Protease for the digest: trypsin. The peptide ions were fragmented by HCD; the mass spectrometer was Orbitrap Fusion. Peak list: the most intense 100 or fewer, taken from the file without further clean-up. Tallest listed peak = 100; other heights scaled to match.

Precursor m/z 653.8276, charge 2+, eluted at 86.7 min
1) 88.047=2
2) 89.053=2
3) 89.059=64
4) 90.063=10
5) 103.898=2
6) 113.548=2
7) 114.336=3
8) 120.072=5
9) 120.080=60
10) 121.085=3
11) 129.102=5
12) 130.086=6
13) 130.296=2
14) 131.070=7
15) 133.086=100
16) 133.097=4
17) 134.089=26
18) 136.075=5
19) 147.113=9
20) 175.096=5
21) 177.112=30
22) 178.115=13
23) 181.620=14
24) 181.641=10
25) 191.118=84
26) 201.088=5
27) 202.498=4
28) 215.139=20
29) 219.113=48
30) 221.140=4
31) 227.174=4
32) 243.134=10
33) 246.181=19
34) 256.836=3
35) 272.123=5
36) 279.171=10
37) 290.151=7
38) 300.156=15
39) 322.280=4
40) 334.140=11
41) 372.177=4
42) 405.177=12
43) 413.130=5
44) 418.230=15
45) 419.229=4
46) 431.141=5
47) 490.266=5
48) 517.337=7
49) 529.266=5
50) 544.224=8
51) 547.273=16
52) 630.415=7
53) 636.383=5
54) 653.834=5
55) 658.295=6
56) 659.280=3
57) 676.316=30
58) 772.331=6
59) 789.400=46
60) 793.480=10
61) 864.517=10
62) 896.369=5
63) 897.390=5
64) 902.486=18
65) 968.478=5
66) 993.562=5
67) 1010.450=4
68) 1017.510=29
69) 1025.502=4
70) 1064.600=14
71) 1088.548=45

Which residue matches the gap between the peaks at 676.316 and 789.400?
Measured gap 113.084 versus residue mass 113.084: a match to leucine or isoleucine (L/I).

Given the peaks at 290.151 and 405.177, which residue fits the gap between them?
Gap: 115.026 | Match: aspartate (D) | Residue mass: 115.027

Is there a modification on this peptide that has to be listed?
Negative.

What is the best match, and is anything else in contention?
AFADLLEEGDVK
P(correct): 99%

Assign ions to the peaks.
y1 +K (147.113), y2 +V (246.181), y4 +GD (418.230), y5 +E (547.273), y6 +E (676.316), y7 +L (789.400), y8 +L (902.486), y9 +D (1017.510), y10 +A (1088.548), b2 +AF (219.113), b3 +A (290.151), b4 +D (405.177), y1-H2O (129.102), y1-NH3 (130.086), y5-H2O (529.266), a2 (191.118), precursor++ (653.834), int. LE-CO (215.139), int. LL (227.174), int. LE (243.134), int. GDV (272.123), int. ADL (300.156), int. FAD (334.140), int. LEE (372.177), int. EEGD (431.141), F immonium (120.080), F immonium isotope (121.085)

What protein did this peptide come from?
Homocysteine S-methyltransferase 2 (HMT-2, Q9M1W4), residues 193 to 204; it is shared, with other genes numbering 3.

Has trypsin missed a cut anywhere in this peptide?
It has none.